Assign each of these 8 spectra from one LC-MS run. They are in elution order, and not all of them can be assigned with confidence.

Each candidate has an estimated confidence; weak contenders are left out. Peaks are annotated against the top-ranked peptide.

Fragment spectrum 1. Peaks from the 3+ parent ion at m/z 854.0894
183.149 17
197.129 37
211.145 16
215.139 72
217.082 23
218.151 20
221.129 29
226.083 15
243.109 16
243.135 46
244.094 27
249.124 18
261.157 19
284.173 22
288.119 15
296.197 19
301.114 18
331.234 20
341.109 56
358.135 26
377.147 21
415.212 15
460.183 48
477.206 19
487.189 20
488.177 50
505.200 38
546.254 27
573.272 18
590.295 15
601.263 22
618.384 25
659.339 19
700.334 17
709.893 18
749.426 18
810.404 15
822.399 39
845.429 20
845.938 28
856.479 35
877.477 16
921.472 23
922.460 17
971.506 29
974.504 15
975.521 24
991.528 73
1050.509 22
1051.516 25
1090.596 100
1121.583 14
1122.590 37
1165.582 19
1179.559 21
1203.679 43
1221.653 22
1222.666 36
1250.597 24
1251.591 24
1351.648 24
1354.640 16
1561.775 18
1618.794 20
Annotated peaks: y2 +HK 284.173, y3 +M 415.212, y4 +M 546.254, y5 +L 659.339, y6 +Y 822.399, y7 +V 921.472, y8 +E 1050.509, y9 +E 1179.559, y10 +A 1250.597, y11 +T 1351.648, y13 +PL 1561.775, y14 +G 1618.794, b2 +EL 243.135, a2 215.139, int(N[Deamidated]GQ) 301.114, y8 isotope 1051.516, y10 isotope 1251.591
Top hit: ELLN[Deamidated]GQSAQGPLTAEEVYLMMHK
ID confidence: 85%
Mass error: +4.5 ppm | Order taken from the database: E1-L2, L3-Q9, P11-L12, H22-K23

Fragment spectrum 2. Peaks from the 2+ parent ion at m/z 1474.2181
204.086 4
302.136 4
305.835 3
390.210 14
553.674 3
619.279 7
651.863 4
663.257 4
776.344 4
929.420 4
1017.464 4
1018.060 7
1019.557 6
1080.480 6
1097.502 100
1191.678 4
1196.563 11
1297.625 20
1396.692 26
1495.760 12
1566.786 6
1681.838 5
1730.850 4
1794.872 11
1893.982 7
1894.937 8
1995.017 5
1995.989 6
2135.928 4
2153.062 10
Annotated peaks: y3 +SQR 390.210, y5 +ND 619.279, y7 +YF 929.420, y9 +PA 1097.502, y10 +V 1196.563, y11 +T 1297.625, y12 +V 1396.692, y13 +V 1495.760, y14 +A 1566.786, y16 +NN 1794.872, y17 +V 1893.982, y18 +T 1995.017, y20 +GT 2153.062, b3 +ETA 302.136, y9-NH3 1080.480, b6-H2O 663.257, b7-H2O 776.344
Top hit: ETAESYLGTTVNNAVVTVPAYFNDSQR as its M+1 isotope
ID confidence: 98%
Order taken from the database: E1-A3, E4-L7, G8-T9, P19-A20, Y21-F22, N23-D24, S25-R27

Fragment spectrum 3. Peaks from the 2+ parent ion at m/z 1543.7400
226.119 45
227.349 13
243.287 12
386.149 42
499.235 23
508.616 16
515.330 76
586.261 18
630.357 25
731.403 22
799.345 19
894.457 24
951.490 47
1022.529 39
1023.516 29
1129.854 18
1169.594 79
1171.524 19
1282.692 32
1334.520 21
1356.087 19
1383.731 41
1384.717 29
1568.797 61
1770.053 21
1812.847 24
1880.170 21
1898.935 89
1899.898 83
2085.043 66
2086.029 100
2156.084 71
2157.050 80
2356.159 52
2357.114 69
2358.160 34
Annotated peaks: y4 515.330, y5 +D 630.357, y6 +T 731.403, y7 +Y 894.457, y8 +G 951.490, y9 +A 1022.529, y10 +F 1169.594, y11 +L 1282.692, y12 +T 1383.731, y14 +GQ 1568.797, y17 +SQD 1898.935, y21 2356.159, b8-H2O 799.345, int(PQ) 226.119, int(PQC[Carbamidomethyl]) 386.149, int(PQC[Carbamidomethyl]I) 499.235, int(PQC[Carbamidomethyl]IS) 586.261
Top hit: GSSPQC[Carbamidomethyl]ISLAWSQDGQTLFAGYTDNIIR as its M+1 isotope
ID confidence: 75%
Other candidates: GSSPQC[Carbamidomethyl]ISLAWSQ[Deamidated]DGQTLFAGYTDNIIR (15%)
Deamidation and a 13C precursor both add about 1 Da.

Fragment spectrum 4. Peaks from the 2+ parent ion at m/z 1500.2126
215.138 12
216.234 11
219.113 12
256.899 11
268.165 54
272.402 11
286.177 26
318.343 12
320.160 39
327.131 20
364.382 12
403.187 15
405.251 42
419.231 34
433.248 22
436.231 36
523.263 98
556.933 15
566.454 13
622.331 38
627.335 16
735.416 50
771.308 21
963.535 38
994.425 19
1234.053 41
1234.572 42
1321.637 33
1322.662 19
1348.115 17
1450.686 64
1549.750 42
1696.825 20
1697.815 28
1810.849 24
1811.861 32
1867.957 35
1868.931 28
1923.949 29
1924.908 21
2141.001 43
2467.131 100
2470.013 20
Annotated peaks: y4 436.231, y5 +S 523.263, y6 +V 622.331, y7 +L 735.416, y9 +EV 963.535, y12 +END 1321.637, y13 +E 1450.686, y14 +V 1549.750, y15 +F 1696.825, y16 +N 1810.849, y17 +L 1923.949, y19 +GC[Carbamidomethyl] 2141.001, y22 +PND 2467.131, y22^2 1234.053, b2 +IT 215.138, b3 +A 286.177, b4 +F 433.248, y24-H2O^2 1348.115, b3-H2O 268.165, a4 405.251, int(AF) 219.113, int(TAF) 320.160, int(PND) 327.131, int(TAFV) 419.231, y15 isotope 1697.815, y16 isotope 1811.861
Top hit: ITAFVPNDGC[Carbamidomethyl]LNFVEENDEVLVSGFGR as its M+1 isotope
ID confidence: 70%
Other candidates: ITAFVPN[Deamidated]DGC[Carbamidomethyl]LNFVEENDEVLVSGFGR (5%)
Deamidation and a 13C precursor both add about 1 Da.

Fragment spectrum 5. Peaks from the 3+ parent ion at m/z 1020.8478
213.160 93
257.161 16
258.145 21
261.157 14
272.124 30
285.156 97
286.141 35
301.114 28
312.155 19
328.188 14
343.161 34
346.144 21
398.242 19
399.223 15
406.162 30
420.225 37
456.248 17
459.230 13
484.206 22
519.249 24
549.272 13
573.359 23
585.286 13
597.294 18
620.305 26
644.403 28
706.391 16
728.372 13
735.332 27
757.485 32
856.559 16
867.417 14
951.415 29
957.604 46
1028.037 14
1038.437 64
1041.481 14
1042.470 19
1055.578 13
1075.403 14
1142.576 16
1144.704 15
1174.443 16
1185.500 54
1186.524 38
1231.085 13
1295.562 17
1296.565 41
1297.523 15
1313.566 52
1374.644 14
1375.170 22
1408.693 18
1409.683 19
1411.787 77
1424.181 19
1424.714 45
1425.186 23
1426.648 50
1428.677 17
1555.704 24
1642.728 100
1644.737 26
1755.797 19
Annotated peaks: y5 573.359, y6 +A 644.403, y7 +L 757.485, y8 +V 856.559, y9 +T 957.604, y20^2 1028.037, y22^2 +TQ 1142.576, y26^2 1374.644, y27^2 +V 1424.181, b2 +VL 213.160
Top hit: VLVDMSMTQDHEVGDGTTSVTVLAAELLK as its M+1 isotope
ID confidence: 90%
Order taken from the database: V1-L2, D4-M7, T8-Q9, D10-V20, A25-K29

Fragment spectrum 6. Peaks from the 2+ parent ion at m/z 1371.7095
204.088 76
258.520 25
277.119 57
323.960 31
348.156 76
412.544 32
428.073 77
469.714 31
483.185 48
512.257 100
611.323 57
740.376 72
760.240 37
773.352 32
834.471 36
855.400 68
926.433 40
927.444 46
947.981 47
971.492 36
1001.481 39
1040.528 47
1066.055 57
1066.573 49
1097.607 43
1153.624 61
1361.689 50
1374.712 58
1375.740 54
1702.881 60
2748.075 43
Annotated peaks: y4 512.257, y5 +V 611.323, y13 1374.712, b2 +FE 277.119, b3 +A 348.156, b7 740.376, b8 +D 855.400, b9 +A 926.433, b19-H2O^2 971.492, parent-H2O^2 1361.689, b9 isotope 927.444
Top hit: FEALAAHDALVEVHGALNTVAVSFMK as its M+2 isotope
ID confidence: 55%
Other candidates: FEALAAHDALVEVHGALN[Deamidated]TVAVSFMK as its M+1 isotope (35%)
Deamidation and a 13C precursor both add about 1 Da.

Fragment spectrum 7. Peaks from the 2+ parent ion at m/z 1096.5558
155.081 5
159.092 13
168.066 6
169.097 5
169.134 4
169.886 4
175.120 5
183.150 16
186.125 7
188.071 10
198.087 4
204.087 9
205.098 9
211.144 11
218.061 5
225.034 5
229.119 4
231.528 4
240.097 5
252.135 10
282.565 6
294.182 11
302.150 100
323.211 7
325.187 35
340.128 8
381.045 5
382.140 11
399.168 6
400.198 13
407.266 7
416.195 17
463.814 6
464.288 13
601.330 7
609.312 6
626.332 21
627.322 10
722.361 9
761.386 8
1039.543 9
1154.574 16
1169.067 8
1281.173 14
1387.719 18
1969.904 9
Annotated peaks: y1 +W 205.098, y2 +P 302.150, y3 +N 416.195, y5 +PI 626.332, b2 +GP 155.081, b3 +P 252.135, b5 +VL 464.288, b10 1039.543, b11 +D 1154.574, y3-NH3 399.168, y5-NH3 609.312, b8-H2O 761.386, int(PI-CO) 183.150, int(PI) 211.144, int(LD) 229.119, int(PPV) 294.182, int(PIN) 325.187, int(PPVL) 407.266, imm. W 159.092
Top hit: GPPVLAEDFLDINGQPINPW
ID confidence: 90%
Mass error: +0.9 ppm | Order taken from the database: G1-P2, V4-L5, A6-L10, I12-Q15, P16-I17

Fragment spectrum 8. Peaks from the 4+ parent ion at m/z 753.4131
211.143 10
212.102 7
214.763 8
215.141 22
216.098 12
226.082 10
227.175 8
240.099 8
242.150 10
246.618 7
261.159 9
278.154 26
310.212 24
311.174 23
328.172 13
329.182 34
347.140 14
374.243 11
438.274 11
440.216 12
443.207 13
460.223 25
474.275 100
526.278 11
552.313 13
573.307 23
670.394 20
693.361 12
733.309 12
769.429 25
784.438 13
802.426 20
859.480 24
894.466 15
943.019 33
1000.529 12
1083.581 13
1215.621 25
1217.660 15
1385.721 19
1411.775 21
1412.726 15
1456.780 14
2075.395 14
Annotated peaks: y2 +MK 278.154, y4 +PV 474.275, y6 +PV 670.394, y7 +N 784.438, y13 1456.780, y14^2 +F 802.426, y17^2 +PAL 943.019, y18^2 +N[Deamidated] 1000.529, b3 +LSQ 329.182, b4 +M 460.223, b5 +L 573.307, b7 +PV 769.429, b3-H2O 311.174, int(LP) 211.143, int(NP) 212.102, int(SQ) 216.098, int(IQ) 242.150, int(LF) 261.159, int(LPV) 310.212, int(PVM) 328.172, int(SQM) 347.140, int(PVIQ) 438.274
Top hit: LSQMLPVIQN[Deamidated]PALFAGLHFFNPVPVMK as its M+1 isotope
ID confidence: 75%
Other candidates: LSQMLPVIQNPALFAGLHFFNPVPVMK as its M+2 isotope (10%)
Deamidation and a 13C precursor both add about 1 Da.

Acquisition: Digestion was done with trypsin. Fragmentation type: HCD.